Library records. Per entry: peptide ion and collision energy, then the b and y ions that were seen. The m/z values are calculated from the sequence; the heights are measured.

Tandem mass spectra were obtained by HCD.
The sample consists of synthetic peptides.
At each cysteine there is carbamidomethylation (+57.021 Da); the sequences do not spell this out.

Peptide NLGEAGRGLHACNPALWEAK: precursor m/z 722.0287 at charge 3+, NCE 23
m=147.113;h=737 y1+
m=218.150;h=2729 y2+
m=228.134;h=1948 b2+
m=503.265;h=1874 b10++
m=538.783;h=1455 b11++
m=618.799;h=447 b12++
m=648.811;h=538 y11++
m=675.820;h=1659 b13++
m=759.865;h=806 b15++
m=814.446;h=2081 y7+
m=816.407;h=1760 b16++
m=840.425;h=671 y15++
m=875.944;h=1737 y16++
m=909.447;h=484 b17++
m=928.489;h=634 y8+
m=940.465;h=643 y17++
m=968.976;h=10000 y18++
m=973.968;h=2563 b18++
m=1088.519;h=1804 y9+
m=1159.556;h=720 y10+

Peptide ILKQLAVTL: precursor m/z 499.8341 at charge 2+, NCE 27
m=132.102;h=2101 y1+
m=227.175;h=1145 b2+
m=233.150;h=10000 y2+
m=298.710;h=48 b5++
m=332.218;h=322 y3+
m=334.229;h=543 b6++
m=355.270;h=144 b3+
m=383.763;h=336 b7++
m=403.255;h=173 y4+
m=434.287;h=1176 b8++
m=483.329;h=624 b4+
m=516.339;h=38 y5+
m=596.413;h=1003 b5+
m=644.398;h=105 y6+
m=667.450;h=2683 b6+
m=766.519;h=4751 b7+
m=772.493;h=3008 y7+
m=867.566;h=1229 b8+
m=885.577;h=905 y8+

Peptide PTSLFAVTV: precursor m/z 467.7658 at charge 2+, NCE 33
m=118.086;h=3403 y1+
m=199.108;h=1324 b2+
m=219.134;h=10000 y2+
m=286.140;h=2103 b3+
m=399.224;h=2708 b4+
m=546.292;h=1852 b5+
m=617.329;h=3833 b6+

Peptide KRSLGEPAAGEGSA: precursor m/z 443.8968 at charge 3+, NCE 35
m=177.087;h=8463 y2+
m=234.108;h=664 y3+
m=336.195;h=2281 b6++
m=384.722;h=3076 b7++
m=420.240;h=8432 b8++
m=455.759;h=8115 b9++
m=484.270;h=10000 b10++
m=548.791;h=5748 b11++
m=577.302;h=6366 b12++
m=601.294;h=1842 y13++
m=620.818;h=1834 b13++
m=671.383;h=6755 b6+
m=839.473;h=2288 b8+
m=910.510;h=2252 b9+
m=967.532;h=1612 b10+

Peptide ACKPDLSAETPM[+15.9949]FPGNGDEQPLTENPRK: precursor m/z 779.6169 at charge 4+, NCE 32
m=147.113;h=773 y1+
m=232.075;h=1765 b2+
m=360.170;h=278 b3+
m=372.704;h=407 y6++
m=400.267;h=1543 y3+
m=477.772;h=4246 y8++
m=486.726;h=450 b9++
m=514.310;h=1752 y4+
m=537.250;h=847 b10++
m=551.273;h=1426 y15+++
m=572.250;h=793 b5+
m=643.352;h=1583 y5+
m=649.307;h=299 y17+++
m=659.294;h=418 b12++
m=681.658;h=1367 y18+++
m=685.334;h=706 b6+
m=715.341;h=640 y19+++
m=744.400;h=5083 y6+
m=749.368;h=956 y13++
m=772.366;h=1161 b7+
m=777.879;h=834 y14++
m=826.405;h=10000 y15++
m=843.403;h=1577 b8+
m=857.484;h=884 y7+
m=899.940;h=2410 y16++
m=919.433;h=483 y25+++
m=954.537;h=9390 y8+
m=972.445;h=1548 b9+
m=973.457;h=1548 y17++
m=1021.984;h=1666 y18++
m=1073.493;h=1459 b10+
m=1082.595;h=892 y9+
m=1211.638;h=1033 y10+
m=1383.686;h=440 y12+
m=1651.803;h=826 y15+

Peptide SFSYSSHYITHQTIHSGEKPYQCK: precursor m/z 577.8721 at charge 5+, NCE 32
m=147.113;h=2917 y1+
m=235.108;h=6816 b2+
m=307.143;h=4419 y2+
m=348.163;h=3484 y5++
m=435.202;h=895 y3+
m=505.242;h=808 y8++
m=548.758;h=1735 y9++
m=571.611;h=1661 y14+++
m=605.293;h=1166 y15+++
m=617.288;h=4092 y10++
m=695.318;h=10000 y5+
m=697.342;h=4016 y17+++
m=724.354;h=2510 y12++
m=743.029;h=3157 y18+++
m=772.039;h=1803 y19+++
m=788.383;h=2542 y13++
m=801.050;h=5186 y20+++
m=823.413;h=1958 y6+
m=907.436;h=1505 y15++
m=963.978;h=1956 y16++
m=1045.510;h=1225 y17++
m=1096.509;h=1234 y9+
m=1233.568;h=942 y10+

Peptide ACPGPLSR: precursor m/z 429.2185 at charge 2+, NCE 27
m=175.119;h=92 y1+
m=232.075;h=2224 b2+
m=236.648;h=201 y4++
m=262.151;h=52 y2+
m=313.685;h=3325 y6++
m=329.128;h=9 b3+
m=375.235;h=16 y3+
m=386.149;h=18 b4+
m=393.700;h=266 y7++
m=472.288;h=492 y4+
m=529.309;h=696 y5+
m=626.362;h=10000 y6+

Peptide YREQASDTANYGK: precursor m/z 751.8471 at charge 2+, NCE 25
m=147.113;h=1975 y1+
m=204.134;h=6997 y2+
m=320.172;h=1089 b2+
m=367.198;h=5273 y3+
m=449.214;h=623 b3+
m=476.212;h=286 b8++
m=481.241;h=2355 y4+
m=511.731;h=631 b9++
m=552.278;h=1209 y5+
m=568.752;h=1721 b10++
m=577.273;h=670 b4+
m=648.310;h=1260 b5+
m=650.284;h=2590 b11++
m=653.325;h=8711 y6+
m=678.794;h=871 b12++
m=735.342;h=1307 b6+
m=768.352;h=751 y7+
m=850.369;h=10000 b7+
m=855.384;h=1205 y8+
m=926.421;h=699 y9+
m=951.417;h=1288 b8+
m=1022.454;h=3103 b9+
m=1054.480;h=624 y10+
m=1136.497;h=6084 b10+
m=1183.523;h=1013 y11+
m=1299.560;h=4060 b11+
m=1356.582;h=2177 b12+